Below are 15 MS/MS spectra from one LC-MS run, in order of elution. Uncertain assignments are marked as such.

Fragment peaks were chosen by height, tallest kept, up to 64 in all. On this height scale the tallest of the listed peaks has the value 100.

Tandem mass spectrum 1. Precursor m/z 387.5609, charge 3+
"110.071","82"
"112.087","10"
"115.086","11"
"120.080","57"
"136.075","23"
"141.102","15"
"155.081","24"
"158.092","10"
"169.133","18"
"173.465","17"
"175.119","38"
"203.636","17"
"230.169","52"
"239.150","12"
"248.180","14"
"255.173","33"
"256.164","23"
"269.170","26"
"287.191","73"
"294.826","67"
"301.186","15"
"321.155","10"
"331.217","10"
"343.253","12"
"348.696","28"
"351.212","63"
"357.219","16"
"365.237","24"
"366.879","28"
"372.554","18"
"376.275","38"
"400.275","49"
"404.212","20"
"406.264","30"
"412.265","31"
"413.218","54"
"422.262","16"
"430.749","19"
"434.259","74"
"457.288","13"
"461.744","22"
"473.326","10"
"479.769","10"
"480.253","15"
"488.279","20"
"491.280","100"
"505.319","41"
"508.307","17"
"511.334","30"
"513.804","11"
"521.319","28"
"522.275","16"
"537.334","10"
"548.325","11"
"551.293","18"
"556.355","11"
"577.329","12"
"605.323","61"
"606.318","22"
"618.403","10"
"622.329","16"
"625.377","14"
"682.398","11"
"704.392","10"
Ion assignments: 110.071 imm(H); 230.169 whole tag; 400.275 b2; 175.119 y1; 269.170 b3²⁺; 136.075 imm(Y); 551.293 y5; 622.329 y6; 480.253 y4; 343.253 b1; 321.155 y2-NH3; 112.087 imm(R-NH3); 158.092 y1-NH3; 537.334 b3
Possible sequences:
#1 (tmt)-LGHAAAAYR selected as M+2	0.75
Precursor neutral mass: 1159.661 Da (M+2 peak)

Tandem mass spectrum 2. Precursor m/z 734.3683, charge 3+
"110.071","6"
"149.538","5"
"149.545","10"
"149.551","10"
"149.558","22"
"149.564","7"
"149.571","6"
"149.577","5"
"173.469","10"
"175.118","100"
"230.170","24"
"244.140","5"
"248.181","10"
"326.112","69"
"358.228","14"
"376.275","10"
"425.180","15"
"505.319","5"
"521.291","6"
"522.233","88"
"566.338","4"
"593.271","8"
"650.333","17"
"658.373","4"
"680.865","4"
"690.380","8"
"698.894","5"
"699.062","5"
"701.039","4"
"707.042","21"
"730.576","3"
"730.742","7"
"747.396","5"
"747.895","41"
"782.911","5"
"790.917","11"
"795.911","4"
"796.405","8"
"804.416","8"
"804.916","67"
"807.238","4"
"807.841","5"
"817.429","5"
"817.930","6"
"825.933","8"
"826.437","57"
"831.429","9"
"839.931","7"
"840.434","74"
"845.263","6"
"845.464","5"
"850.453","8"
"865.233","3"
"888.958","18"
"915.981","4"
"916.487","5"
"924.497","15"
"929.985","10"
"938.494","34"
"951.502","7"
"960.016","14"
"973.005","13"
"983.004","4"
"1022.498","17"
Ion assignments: 175.118 y1; 522.233 y4; 840.434 b11²⁺; 326.112 y2; 804.916 b10²⁺; 747.895 b9²⁺; 938.494 b13²⁺; 230.170 whole tag; 888.958 b12²⁺; 1022.498 b7; 650.333 b3; 425.180 y3; 358.228 b1; 929.985 b13-NH3²⁺; 831.429 b11-H2O²⁺; 593.271 y5; 796.405 b10-NH3²⁺; 690.380 b8²⁺; 850.453 b5; 521.291 b2; 795.911 b10-H2O²⁺; 658.373 K(tmt)DNA internal
Possible sequences:
#1 (tmt)-QYEVTGDK(tmt)DNAPVC(triox)R	0.90
Theoretical neutral mass: 2200.0836 Da; Intensity explained: 64%; Bond coverage: 12 of 14; Source protein: Putative curved DNA-binding protein (CTHT_0023380, G0S4S7); Precursor neutral mass: 2200.083 Da

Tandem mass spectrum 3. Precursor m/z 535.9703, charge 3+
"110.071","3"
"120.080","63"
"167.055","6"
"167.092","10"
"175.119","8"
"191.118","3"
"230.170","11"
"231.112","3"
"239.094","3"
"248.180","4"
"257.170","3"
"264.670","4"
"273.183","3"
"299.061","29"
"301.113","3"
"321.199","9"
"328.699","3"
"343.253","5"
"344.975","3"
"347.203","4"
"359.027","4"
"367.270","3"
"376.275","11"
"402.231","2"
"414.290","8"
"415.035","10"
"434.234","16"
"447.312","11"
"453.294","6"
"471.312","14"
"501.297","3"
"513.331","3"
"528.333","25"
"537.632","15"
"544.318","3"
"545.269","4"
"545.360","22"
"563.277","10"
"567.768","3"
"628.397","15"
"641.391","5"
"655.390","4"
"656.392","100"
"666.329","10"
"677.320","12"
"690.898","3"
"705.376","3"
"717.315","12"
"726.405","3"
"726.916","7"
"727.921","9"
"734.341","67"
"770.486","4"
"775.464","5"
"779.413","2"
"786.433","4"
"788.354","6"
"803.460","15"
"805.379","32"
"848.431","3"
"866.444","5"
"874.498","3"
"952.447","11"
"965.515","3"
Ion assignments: 376.275 y1; 230.170 whole tag; 447.312 y2; 666.329 b4; 321.199 y3²⁺; 866.444 b6; 641.391 y3; 110.071 imm(H); 848.431 b6-H2O; 965.515 b7; 779.413 b5
Possible sequences:
#1 (tmt)-SAYDLSVH(cam)AK(tmt)	0.40
Precursor neutral mass: 1604.889 Da

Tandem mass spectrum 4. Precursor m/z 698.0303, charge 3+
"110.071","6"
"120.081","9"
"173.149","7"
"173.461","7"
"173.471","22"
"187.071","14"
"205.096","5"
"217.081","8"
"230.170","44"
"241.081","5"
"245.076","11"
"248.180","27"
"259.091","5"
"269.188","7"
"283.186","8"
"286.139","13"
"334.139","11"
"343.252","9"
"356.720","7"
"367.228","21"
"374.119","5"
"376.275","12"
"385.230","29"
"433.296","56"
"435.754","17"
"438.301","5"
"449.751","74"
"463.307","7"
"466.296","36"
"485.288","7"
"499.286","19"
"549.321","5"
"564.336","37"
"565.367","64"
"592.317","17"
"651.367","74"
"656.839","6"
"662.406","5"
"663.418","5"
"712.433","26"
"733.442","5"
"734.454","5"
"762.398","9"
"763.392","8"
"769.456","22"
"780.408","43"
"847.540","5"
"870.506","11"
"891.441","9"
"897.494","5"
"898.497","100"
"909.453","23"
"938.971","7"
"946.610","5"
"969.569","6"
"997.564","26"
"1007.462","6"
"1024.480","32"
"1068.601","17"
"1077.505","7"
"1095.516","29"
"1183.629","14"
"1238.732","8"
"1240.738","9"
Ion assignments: 898.497 b6; 651.367 y3; 449.751 b6²⁺; 565.367 b3; 230.170 whole tag; 780.408 y4; 564.336 y2; 466.296 b2; 1024.480 y6; 1095.516 y7; 385.230 b5²⁺; 712.433 b4; 997.564 b7; 909.453 y5; 769.456 b5; 367.228 b1; 499.286 b7²⁺; 592.317 b9²⁺; 1068.601 b8; 1183.629 b9; 187.071 GE internal; 286.139 GEV internal; 376.275 y1; 870.506 a6; 245.076 DE internal; 334.139 FGE internal; 762.398 y4-H2O; 120.081 imm(F); 891.441 y5-H2O; 217.081 ES internal; 283.186 b3²⁺; 356.720 b4²⁺; 1077.505 y7-H2O; 969.569 a7; 656.839 b10²⁺; 110.071 imm(H); 259.091 EE internal; 374.119 DEE internal; 241.081 EE-H2O internal; 438.301 a2; 205.096 FG internal
Possible sequences:
#1 (tmt)-HVVFGEVADEESM(cam)K(tmt)	0.75
Precursor neutral mass: 2091.069 Da

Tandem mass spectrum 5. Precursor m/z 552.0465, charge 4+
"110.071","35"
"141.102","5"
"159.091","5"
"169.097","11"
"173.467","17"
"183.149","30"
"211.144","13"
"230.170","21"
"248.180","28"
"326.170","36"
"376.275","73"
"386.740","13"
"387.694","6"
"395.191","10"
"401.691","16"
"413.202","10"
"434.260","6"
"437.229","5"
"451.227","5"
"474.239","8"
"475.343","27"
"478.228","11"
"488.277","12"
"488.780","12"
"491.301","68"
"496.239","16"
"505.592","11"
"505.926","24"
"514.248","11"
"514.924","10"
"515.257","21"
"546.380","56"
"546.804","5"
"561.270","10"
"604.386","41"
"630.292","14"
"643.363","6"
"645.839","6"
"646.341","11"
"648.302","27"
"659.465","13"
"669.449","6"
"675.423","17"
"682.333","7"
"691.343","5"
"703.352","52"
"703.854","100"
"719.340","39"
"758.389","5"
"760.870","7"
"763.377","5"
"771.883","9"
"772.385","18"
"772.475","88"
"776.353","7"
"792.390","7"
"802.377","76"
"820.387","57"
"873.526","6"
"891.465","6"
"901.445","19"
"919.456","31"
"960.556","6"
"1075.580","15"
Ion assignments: 772.475 y5; 802.377 b6-H2O; 376.275 y1; 491.301 y2; 820.387 b6; 604.386 y3; 719.340 b5; 326.170 PID internal; 919.456 b7; 183.149 PI-CO internal; 648.302 b4; 230.170 whole tag; 901.445 b7-H2O; 675.423 y4; 1075.580 y8; 630.292 b4-H2O; 211.144 PI internal; 386.740 y5²⁺; 514.248 PIDST internal; 169.097 PA internal; 561.270 b3; 413.202 PIDS internal; 474.239 b2; 792.390 a6; 960.556 y7; 643.363 y10²⁺; 873.526 y6; 891.465 a7; 691.343 a5; 141.102 PA-CO internal
Possible sequences:
#1 (tmt)-EDSSATVPIDSTPALDK(tmt) selected as M+1	0.99
Theoretical neutral mass: 2203.1626 Da; Intensity explained: 57%; Bond coverage: 14 of 16; Source protein: Dihydrolipoamide acetyltransferase component of pyruvate dehydrogenase complex (CTHT_0009610, G0S0D3); Precursor neutral mass: 2204.157 Da (M+1 peak)

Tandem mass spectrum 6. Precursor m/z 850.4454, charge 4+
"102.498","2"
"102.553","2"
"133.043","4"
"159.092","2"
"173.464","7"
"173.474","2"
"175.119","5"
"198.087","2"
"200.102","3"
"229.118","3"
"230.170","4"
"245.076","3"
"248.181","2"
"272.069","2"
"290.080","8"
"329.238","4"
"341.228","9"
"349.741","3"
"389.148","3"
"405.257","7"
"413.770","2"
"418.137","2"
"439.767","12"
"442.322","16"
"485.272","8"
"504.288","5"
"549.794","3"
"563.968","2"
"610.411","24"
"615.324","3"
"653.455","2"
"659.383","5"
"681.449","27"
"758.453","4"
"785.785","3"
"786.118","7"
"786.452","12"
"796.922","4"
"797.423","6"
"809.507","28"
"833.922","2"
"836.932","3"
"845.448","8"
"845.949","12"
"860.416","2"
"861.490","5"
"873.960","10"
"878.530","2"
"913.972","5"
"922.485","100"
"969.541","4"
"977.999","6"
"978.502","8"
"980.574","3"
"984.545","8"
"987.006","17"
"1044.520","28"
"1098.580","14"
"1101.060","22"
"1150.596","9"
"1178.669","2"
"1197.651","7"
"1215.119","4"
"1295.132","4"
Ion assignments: 922.485 y17²⁺; 809.507 b6; 1044.520 y19²⁺; 681.449 b5; 610.411 b4; 1101.060 y20²⁺; 987.006 y18²⁺; 442.322 b2; 1098.580 b8; 845.949 y15²⁺ 13C; 873.960 y16²⁺; 1150.596 y21²⁺; 845.448 y15²⁺; 290.080 C(cam)E internal; 978.502 y18-NH3²⁺; 984.545 y9; 1197.651 b9; 977.999 y18-H2O²⁺; 797.423 y14²⁺ 13C; 913.972 y17-NH3²⁺; 659.383 y6; 175.119 y1; 1215.119 y22²⁺; 796.922 y14²⁺; 758.453 y7; 1295.132 y23²⁺; 329.238 b1; 969.541 b7; 230.170 whole tag; 133.043 imm(C(cam)); 389.148 C(cam)EV internal; 200.102 AQ internal; 836.932 y15-NH3²⁺; 245.076 DE internal; 615.324 y17³⁺; 229.118 EV internal; 563.968 y15³⁺; 653.455 a5; 418.137 QC(cam)E internal; 272.069 C(cam)E-H2O internal
Possible sequences:
#1 (tmt)-VLPAAQC(cam)EVLDEPGPPPREEPEVSAVVQR selected as M+1	0.99
Theoretical neutral mass: 3396.7550 Da; Intensity explained: 80%; Bond coverage: 18 of 28; Source protein: RNA recognition motif-containing protein (CTHT_0055180, G0SBX9); Precursor neutral mass: 3397.752 Da (M+1 peak)

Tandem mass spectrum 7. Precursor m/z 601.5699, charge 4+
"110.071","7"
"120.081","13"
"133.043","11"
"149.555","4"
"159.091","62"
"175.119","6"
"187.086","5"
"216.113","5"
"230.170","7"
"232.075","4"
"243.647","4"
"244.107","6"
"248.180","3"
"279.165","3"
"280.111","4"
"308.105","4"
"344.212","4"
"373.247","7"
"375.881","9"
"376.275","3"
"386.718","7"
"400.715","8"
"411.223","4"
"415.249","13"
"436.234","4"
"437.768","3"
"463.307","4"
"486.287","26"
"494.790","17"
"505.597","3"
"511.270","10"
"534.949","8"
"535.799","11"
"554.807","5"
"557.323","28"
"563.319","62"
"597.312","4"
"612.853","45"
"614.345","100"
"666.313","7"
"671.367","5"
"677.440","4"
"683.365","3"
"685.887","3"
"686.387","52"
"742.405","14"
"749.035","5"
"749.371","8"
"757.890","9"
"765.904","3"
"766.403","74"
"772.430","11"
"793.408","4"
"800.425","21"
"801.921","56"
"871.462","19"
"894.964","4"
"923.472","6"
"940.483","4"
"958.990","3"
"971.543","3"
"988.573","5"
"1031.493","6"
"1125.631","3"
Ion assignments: 614.345 b5; 766.403 y10²⁺; 563.319 y7²⁺; 159.091 imm(W); 801.921 y11²⁺; 686.387 y9²⁺; 612.853 y8²⁺; 557.323 b4; 486.287 b3; 800.425 b6; 871.462 b7; 494.790 y6²⁺; 415.249 b2; 120.081 imm(F); 133.043 imm(C(cam)); 772.430 a6; 511.270 y10³⁺; 375.881 y7³⁺; 757.890 y10-NH3²⁺; 534.949 y11³⁺; 110.071 imm(H); 230.170 whole tag; 373.247 y4²⁺; 175.119 y1; 244.107 GW internal; 923.472 y13²⁺; 1031.493 b8; 988.573 y6; 216.113 GW-CO internal; 554.807 y7-NH3²⁺; 280.111 C(cam)F-CO internal; 597.312 b5-NH3; 793.408 y11-NH3²⁺; 894.964 y12²⁺; 232.075 AC(cam) internal; 308.105 C(cam)F internal; 344.212 b1; 1125.631 y7; 971.543 y6-NH3; 958.990 y14²⁺; 437.768 y5²⁺
Possible sequences:
#1 (tmt)-NAAAGWAC(cam)FVHNEVNK(tmt)R selected as M+1	0.99
Theoretical neutral mass: 2401.2479 Da; Intensity explained: 86%; Bond coverage: 14 of 16; Source protein: Sulfhydryl oxidase (CTHT_0000090, G0RXR2); Precursor neutral mass: 2402.250 Da (M+1 peak)

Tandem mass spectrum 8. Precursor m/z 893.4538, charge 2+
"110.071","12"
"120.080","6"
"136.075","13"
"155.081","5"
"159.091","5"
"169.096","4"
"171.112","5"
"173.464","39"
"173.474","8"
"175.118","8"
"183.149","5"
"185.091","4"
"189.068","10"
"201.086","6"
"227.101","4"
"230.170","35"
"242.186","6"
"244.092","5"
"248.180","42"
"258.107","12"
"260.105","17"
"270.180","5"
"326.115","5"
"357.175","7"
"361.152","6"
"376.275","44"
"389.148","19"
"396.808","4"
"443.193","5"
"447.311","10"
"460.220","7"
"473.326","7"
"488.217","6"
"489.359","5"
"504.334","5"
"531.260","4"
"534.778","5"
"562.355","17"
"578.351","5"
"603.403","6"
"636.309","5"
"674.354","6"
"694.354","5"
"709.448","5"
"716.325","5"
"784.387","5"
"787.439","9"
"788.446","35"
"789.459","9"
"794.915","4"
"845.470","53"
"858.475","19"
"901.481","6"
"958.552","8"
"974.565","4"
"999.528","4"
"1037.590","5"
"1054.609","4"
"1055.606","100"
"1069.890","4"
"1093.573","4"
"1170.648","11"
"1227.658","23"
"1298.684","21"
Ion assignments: 1055.606 y7; 845.470 y5; 376.275 y1; 788.446 y4; 230.170 whole tag; 1227.658 y9; 1298.684 y10; 389.148 b4; 562.355 y2; 260.105 b3; 258.107 GAE internal; 189.068 b2; 958.552 y6; 357.175 GAEV internal; 460.220 a5; 201.086 AE internal; 361.152 a4; 488.217 b5; 244.092 AGD internal; 159.091 imm(W); 1037.590 y7-H2O; 155.081 GP internal; 171.112 VA internal; 227.101 PE internal
Possible sequences:
#1 MGAEVAGDPLGPEWK(tmt)	0.99
Theoretical neutral mass: 1784.8970 Da; Intensity explained: 58%; Bond coverage: 11 of 14; Source protein: 40S ribosomal protein S6 (CTHT_0005340, G0RY43); Precursor neutral mass: 1784.893 Da

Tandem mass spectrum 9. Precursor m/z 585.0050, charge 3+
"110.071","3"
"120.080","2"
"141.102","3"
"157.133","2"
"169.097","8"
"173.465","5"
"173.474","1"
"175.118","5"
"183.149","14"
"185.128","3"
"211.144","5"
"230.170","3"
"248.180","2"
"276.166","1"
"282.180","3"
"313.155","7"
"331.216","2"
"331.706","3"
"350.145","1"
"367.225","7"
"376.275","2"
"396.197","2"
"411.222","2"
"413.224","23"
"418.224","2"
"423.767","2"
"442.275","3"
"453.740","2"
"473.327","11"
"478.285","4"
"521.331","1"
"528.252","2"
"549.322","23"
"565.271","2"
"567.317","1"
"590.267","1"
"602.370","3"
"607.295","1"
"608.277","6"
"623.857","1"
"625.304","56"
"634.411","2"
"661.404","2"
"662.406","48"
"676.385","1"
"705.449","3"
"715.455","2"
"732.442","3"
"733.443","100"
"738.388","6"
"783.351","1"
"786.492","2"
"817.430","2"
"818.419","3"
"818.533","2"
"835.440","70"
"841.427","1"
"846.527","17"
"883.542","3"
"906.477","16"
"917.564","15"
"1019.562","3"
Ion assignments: 733.443 b5; 835.440 y7; 625.304 y5; 662.406 b4; 549.322 b3; 413.224 y3; 846.527 b6; 906.477 y8; 917.564 b7; 183.149 PI-CO internal; 169.097 AP internal; 313.155 y5²⁺; 738.388 y6; 608.277 y5-NH3; 211.144 PI internal; 175.118 y1; 478.285 b2; 230.170 whole tag; 818.419 y7-NH3; 705.449 a5; 1019.562 y9; 141.102 AP-CO internal; 282.180 IAP internal; 185.128 AL internal; 110.071 imm(H); 634.411 a4; 528.252 y4; 817.430 y7-H2O; 418.224 y7²⁺; 331.216 b1; 396.197 y3-NH3; 818.533 a6; 120.080 imm(F); 453.740 y8²⁺; 157.133 AL-CO internal; 607.295 y5-H2O; 276.166 y2; 350.145 PDH internal; 521.331 a3
Possible sequences:
#1 (tmt)-TFALAIAPIPDHTR selected as M+1	0.99
Theoretical neutral mass: 1750.9933 Da; Intensity explained: 88%; Bond coverage: 13 of 13; Source protein: ARID domain-containing protein (CTHT_0020070, G0S385); Precursor neutral mass: 1751.993 Da (M+1 peak)

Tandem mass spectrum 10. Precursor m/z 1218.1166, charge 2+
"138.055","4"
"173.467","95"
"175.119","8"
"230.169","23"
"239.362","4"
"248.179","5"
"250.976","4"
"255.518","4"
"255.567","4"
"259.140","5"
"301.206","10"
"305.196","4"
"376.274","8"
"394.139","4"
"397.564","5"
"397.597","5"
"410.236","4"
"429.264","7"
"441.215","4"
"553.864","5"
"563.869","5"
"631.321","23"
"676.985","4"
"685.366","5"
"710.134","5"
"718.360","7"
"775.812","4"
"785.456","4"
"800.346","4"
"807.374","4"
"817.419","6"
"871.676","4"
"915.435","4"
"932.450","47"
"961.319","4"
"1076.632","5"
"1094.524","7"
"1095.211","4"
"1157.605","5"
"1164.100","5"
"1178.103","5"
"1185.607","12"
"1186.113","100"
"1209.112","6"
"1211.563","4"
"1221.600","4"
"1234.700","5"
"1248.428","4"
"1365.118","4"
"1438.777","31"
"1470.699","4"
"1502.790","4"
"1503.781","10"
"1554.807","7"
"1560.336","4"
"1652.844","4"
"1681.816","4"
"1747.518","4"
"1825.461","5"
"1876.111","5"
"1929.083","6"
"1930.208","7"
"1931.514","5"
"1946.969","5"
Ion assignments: 1186.113 precursor-CH4SO²⁺ 13C; 932.450 b7; 1438.777 y13-CH4SO; 631.321 b4; 230.169 whole tag; 1185.607 precursor-CH4SO²⁺; 1503.781 y13 13C; 301.206 b1; 175.119 y1; 718.360 b5; 429.264 b2; 1209.112 precursor-NH3²⁺; 817.419 b6; 259.140 y2-NH3; 1157.605 y10-CH4SO; 1221.600 y10; 410.236 PALQ internal; 1652.844 b14-NH3; 1502.790 y13
Possible sequences:
#1 (tmt)-AQSDSVDPALQLQSVGWM(ox)TR selected as M+1	0.85
Theoretical neutral mass: 2433.2161 Da; Intensity explained: 51%; Bond coverage: 8 of 19; Source protein: Lipocalin-like domain-containing protein (CTHT_0053430, G0SDY3); Precursor neutral mass: 2434.219 Da (M+1 peak)

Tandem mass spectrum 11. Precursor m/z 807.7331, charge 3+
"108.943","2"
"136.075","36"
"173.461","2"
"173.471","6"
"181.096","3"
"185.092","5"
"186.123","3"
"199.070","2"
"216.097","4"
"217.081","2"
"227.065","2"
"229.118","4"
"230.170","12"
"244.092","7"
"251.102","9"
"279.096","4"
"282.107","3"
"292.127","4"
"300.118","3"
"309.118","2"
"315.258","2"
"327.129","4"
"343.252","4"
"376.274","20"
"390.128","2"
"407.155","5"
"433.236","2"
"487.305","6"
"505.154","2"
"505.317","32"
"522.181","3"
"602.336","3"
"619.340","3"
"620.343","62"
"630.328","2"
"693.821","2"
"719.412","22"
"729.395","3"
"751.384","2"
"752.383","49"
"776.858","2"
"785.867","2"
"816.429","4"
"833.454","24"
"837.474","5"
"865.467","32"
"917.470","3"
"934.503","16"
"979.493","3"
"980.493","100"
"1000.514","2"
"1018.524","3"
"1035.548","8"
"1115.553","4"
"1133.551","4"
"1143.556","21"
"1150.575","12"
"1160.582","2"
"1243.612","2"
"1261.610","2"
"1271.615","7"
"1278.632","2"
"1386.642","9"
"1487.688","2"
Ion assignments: 980.493 b6; 620.343 y3; 752.383 b4; 136.075 imm(Y); 505.317 y2; 865.467 b5; 833.454 y5; 719.412 y4; 1143.556 b7; 376.274 y1; 934.503 y6; 230.170 whole tag; 1150.575 y8; 251.102 YD-CO internal; 1386.642 b9; 1035.548 y7; 1271.615 b8; 244.092 QD internal; 487.305 y2-H2O; 837.474 a5; 407.155 DYQ internal; 343.252 b1; 279.096 YD internal; 229.118 ID internal; 816.429 y5-NH3; 1133.551 y8-NH3; 292.127 YQ internal; 216.097 TN internal; 917.470 y6-NH3; 602.336 y3-H2O; 522.181 DYQD internal; 1018.524 y7-NH3; 1243.612 a8; 1278.632 y9; 217.081 DT internal; 1261.610 y9-NH3; 315.258 a1; 1487.688 b10; 199.070 DT-H2O internal
Possible sequences:
#1 (tmt)-LYDMIDYQDTTNVDEK(tmt)	0.99
Theoretical neutral mass: 2420.1823 Da; Intensity explained: 89%; Bond coverage: 13 of 15; Source protein: Putative mitochondrial peroxiredoxin prx1 protein (CTHT_0047710, G0SAT5); Precursor neutral mass: 2420.177 Da

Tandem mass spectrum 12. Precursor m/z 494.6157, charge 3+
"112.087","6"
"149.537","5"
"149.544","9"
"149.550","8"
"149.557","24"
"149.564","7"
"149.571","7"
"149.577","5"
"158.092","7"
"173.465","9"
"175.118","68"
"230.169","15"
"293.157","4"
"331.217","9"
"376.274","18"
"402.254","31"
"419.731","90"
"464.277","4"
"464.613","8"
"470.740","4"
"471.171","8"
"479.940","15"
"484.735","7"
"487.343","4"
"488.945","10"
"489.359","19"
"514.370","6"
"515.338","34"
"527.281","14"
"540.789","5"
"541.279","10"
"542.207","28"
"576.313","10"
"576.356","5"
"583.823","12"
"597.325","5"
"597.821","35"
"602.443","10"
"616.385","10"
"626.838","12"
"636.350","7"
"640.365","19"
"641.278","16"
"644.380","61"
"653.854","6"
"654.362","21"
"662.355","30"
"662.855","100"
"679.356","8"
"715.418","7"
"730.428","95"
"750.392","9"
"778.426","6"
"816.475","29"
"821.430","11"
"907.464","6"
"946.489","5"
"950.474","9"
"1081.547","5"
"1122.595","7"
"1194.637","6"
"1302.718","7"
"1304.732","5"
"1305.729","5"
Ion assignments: no assignments
Possible sequences: no reliable match
Precursor neutral mass: 1480.825 Da

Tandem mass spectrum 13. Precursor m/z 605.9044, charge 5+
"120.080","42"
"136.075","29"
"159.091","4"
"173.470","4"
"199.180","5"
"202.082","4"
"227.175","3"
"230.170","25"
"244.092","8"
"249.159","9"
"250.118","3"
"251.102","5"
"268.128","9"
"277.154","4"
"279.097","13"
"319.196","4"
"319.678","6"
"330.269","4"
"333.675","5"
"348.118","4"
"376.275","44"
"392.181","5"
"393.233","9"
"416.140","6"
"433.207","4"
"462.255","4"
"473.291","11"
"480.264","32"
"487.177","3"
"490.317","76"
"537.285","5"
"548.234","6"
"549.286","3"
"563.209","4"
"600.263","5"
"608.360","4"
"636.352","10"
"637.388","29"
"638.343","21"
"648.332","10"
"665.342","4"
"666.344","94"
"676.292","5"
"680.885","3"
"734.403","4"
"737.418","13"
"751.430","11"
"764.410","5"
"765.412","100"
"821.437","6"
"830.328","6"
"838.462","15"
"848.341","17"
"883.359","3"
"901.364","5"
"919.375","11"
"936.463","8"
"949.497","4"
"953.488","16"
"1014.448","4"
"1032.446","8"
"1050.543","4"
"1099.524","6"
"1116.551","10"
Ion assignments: 765.412 b4; 666.344 b3; 490.317 y2; 376.275 y1; 120.080 imm(F); 480.264 b2; 136.075 imm(Y); 637.388 y3; 230.170 whole tag; 638.343 a3; 953.488 y6; 838.462 y5; 737.418 a4; 279.097 YD internal; 473.291 y2-NH3; 751.430 y4; 648.332 b3-H2O; 1116.551 y7; 249.159 IY-CO internal; 393.233 b1; 936.463 y6-NH3; 244.092 N(deam)GA internal; 821.437 y5-NH3; 548.234 PSTFN(deam) internal; 1099.524 y7-NH3; 251.102 YD-CO internal; 392.181 IYD internal; 199.180 LI-CO internal; 159.091 imm(W); 319.196 y3²⁺; 1050.543 b7; 734.403 y4-NH3; 277.154 IY internal; 462.255 b2-H2O; 433.207 PSTF internal; 202.082 SN internal; 949.497 b6; 227.175 LI internal
Possible sequences:
#1 (tmt)-YSWVPSTFN(deam)GAGDALIYDSNFNK(tmt)	0.90
Theoretical neutral mass: 3024.4911 Da; Intensity explained: 83%; Bond coverage: 13 of 22; Source protein: Beta-xylanase (CTHT_0050050, G0SBF1); Precursor neutral mass: 3024.486 Da

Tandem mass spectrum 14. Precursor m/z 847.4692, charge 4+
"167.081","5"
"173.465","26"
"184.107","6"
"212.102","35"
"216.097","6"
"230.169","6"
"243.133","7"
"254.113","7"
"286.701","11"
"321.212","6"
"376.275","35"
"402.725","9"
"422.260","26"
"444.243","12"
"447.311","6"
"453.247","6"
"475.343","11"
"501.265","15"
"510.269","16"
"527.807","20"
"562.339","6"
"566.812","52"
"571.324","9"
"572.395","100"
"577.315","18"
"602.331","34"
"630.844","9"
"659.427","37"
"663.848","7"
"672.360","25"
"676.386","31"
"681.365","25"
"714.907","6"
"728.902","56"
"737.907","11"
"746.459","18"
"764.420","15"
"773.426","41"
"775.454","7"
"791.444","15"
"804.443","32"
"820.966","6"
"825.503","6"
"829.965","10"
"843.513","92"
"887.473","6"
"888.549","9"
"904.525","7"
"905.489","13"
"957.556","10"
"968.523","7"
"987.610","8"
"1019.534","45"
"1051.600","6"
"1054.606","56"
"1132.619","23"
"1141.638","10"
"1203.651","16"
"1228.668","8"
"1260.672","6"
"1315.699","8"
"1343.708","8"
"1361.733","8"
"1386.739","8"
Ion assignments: 572.395 y3; 843.513 y6; 1054.606 y8; 1019.534 b7; 659.427 y4; 212.102 PN internal; 376.275 y1; 804.443 b5; 676.386 b4; 422.260 y6²⁺; 1132.619 b8; 527.807 y8²⁺; 577.315 b3; 746.459 y5; 1203.651 b9; 905.489 b6; 286.701 y3²⁺; 475.343 y2; 1141.638 y9; 957.556 y7; 571.324 y9²⁺; 1315.699 y11; 1361.733 b11; 1228.668 y10; 1386.739 y12; 1343.708 b11-H2O; 243.133 LE internal; 887.473 b6-H2O; 216.097 TN internal; 321.212 y4-H2O²⁺; 1260.672 b10; 230.169 whole tag; 184.107 PN-CO internal; 825.503 y6-H2O
Possible sequences:
#1 (tmt)-AEFVQTNIAGTLALLEVASSSPNPSSPVK(tmt) selected as M+1	0.99
Theoretical neutral mass: 3384.8546 Da; Intensity explained: 61%; Bond coverage: 21 of 28; Source protein: NAD-dependent epimerase/dehydratase domain-containing protein (CTHT_0003780, G0RZQ3); Precursor neutral mass: 3385.848 Da (M+1 peak)

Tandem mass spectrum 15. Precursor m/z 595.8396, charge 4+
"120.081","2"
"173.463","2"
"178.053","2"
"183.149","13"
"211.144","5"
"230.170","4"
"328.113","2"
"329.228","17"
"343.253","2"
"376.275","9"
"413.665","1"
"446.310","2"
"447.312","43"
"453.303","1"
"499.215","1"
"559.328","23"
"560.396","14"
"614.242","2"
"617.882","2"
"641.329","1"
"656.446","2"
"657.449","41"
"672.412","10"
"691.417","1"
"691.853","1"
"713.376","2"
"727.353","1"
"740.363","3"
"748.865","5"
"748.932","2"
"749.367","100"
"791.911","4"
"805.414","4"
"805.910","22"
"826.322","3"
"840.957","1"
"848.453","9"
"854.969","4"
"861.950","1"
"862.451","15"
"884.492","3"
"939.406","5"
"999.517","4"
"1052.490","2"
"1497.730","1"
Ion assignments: no assignments
Possible sequences: unknown
Precursor neutral mass: 2379.329 Da

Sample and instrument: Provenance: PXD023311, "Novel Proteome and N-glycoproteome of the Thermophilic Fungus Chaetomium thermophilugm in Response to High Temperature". Sampled organism(s): Thermochaetoides thermophila. Recorded for this sample: strain: CGMCC 3.17990; material: mycelium; medium: CCM medium; time: 3 days growth; temperature: 30, 50 and 55 °C mixed in one TMT set; fraction: 5. Digestion was done with trypsin. Tandem mass spectra were obtained on Q Exactive Plus by means of HCD fragmentation.